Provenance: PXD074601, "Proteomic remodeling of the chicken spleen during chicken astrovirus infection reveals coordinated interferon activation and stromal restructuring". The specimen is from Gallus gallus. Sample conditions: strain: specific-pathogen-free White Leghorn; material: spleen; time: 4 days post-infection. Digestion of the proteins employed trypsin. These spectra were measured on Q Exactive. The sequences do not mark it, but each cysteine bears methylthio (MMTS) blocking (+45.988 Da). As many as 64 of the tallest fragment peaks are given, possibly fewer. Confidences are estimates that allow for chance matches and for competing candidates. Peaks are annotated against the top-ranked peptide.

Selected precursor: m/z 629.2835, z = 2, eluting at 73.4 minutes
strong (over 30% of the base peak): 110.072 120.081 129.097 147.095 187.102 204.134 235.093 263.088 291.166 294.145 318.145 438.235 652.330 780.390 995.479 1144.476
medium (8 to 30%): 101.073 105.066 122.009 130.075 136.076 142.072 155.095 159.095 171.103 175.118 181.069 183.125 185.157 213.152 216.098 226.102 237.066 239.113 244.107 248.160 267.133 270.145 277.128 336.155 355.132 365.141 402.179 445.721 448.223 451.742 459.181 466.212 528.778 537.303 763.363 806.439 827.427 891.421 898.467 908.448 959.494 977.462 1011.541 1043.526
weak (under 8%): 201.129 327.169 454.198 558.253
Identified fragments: 204.134 [y2], 291.166 [y3], 438.235 [y4], 537.303 [y5], 652.330 [y6], 780.390 [y7], 908.448 [y8], 995.479 [y9], 1144.476 [y10], 263.088 [b2], 763.363 [y7-NH3], 891.421 [y8-NH3], 445.721 [y8-H2O^2+], 977.462 [y9-H2O], 235.093 [a2], 216.098 [SQ internal], 459.181 [SQQD internal], 120.081 [imm(F)]
Possible sequences:
* LCSQQDVFSGK 99%
PTMs: only the fixed ones; Molecular formula: C52H84N14O18S2; Bonds covered: 9 of 10; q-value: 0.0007; Species: Gallus gallus; Neutral mass: 1256.552 Da; Residues whose order the peaks leave open: G10-K11